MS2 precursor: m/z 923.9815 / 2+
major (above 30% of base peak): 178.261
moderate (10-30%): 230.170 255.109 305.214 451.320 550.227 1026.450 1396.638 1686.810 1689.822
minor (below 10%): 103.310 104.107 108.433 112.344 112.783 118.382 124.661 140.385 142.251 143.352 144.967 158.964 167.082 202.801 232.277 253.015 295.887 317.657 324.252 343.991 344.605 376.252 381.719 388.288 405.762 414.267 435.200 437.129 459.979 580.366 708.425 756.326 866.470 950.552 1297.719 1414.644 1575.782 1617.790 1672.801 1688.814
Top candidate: DRYDSFIELQEK[TMTpro] 99%
PTMs: a TMTpro tag on K12 | Molecular formula: C76[13C]7H128N18[15N]2O27 | Precursor error: +2.8 ppm | Matched intensity: 30% | Taxon: Mus musculus | Measured neutral mass: 1845.948 Da
Assignments:
255.109 b2-17
305.214 tag ion
435.200 b3
451.320 y1
550.227 b4
580.366 y2
708.425 y3
866.470 y11^2
950.552 y5
1026.450 b8
1297.719 y8
1396.638 b11

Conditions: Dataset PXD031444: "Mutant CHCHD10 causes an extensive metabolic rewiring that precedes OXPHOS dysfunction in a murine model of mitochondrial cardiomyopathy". Species of origin: Mus musculus. Experimental condition: material: heart. The peptides come from proteins digested with trypsin. Which instrument and fragmentation? Orbitrap Fusion Lumos and HCD.